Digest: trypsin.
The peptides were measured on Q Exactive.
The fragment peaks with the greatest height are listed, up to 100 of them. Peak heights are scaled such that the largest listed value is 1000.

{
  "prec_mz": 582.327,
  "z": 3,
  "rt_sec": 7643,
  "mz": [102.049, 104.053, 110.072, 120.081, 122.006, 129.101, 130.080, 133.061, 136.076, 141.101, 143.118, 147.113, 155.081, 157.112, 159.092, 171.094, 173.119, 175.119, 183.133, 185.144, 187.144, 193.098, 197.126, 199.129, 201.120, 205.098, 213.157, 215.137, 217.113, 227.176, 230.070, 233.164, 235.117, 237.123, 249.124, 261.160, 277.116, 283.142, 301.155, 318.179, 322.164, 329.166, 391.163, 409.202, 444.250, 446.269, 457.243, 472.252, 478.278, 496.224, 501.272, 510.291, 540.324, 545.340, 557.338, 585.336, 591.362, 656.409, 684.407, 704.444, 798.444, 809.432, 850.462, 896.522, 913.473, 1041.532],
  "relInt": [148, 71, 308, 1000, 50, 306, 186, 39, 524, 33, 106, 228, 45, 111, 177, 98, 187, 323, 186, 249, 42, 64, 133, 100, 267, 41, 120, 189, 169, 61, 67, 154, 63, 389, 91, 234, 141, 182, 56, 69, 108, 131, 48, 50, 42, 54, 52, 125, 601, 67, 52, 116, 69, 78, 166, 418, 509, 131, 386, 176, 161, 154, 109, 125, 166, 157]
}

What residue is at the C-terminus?
It is arginine (R).

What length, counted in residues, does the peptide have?
15 amino acid residues.

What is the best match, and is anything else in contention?
RDLSLVNDQLLGFVR (very strong)

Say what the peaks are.
120.081: immonium F, 175.119: y1, 318.179: internal LGF, 457.243: b8 2+, 472.252: b4, 478.278: y4, 557.338: a5, 585.336: b5, 591.362: y5, 656.409: a6, 684.407: b6, 704.444: y6, 798.444: b7, 913.473: b8, 1041.532: b9

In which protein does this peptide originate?
Sister chromatid cohesion protein PDS5 homolog A (PDS5A, Q5F3V3), residues 384 to 398.

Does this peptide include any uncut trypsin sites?
1 in total, after R1.